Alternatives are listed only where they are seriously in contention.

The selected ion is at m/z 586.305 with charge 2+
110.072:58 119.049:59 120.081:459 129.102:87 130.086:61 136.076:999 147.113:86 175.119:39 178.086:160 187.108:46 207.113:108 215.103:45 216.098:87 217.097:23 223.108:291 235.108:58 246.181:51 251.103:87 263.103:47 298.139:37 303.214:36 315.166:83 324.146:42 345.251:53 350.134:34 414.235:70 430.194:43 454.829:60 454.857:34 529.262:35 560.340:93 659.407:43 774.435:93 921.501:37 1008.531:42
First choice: YSFDVTNVVK (99%)
PTMs: none
Explained intensity: 85%
Source protein: Beta-mannosidase (Manba, Q4FZV0)
Precursor neutral mass: 1170.595 Da
Order taken from the database: T6-N7
Ions assigned:
mz,ion
120.08,imm F
129.10,y1-H2O
130.09,y1-NH3
136.08,imm Y
147.11,y1
187.11,int(DV-CO)
207.11,int(SF-CO)
215.10,int(DV)
216.10,int(TN)
217.10,int(SF-H2O)
223.11,a2
235.11,int(SF)
246.18,y2
251.10,b2
263.10,int(FD)
315.17,int(VTN)
345.25,y3
350.13,int(SFD)
414.24,int(VTNV)
430.19,int(DVTN)
560.34,y5
659.41,y6
774.44,y7
921.50,y8
1008.53,y9

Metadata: Source species: Rattus norvegicus. Conditions of this sample: method: nanoLC-MS/MS, data-dependent acquisition, label-free. Proteins were digested with trypsin.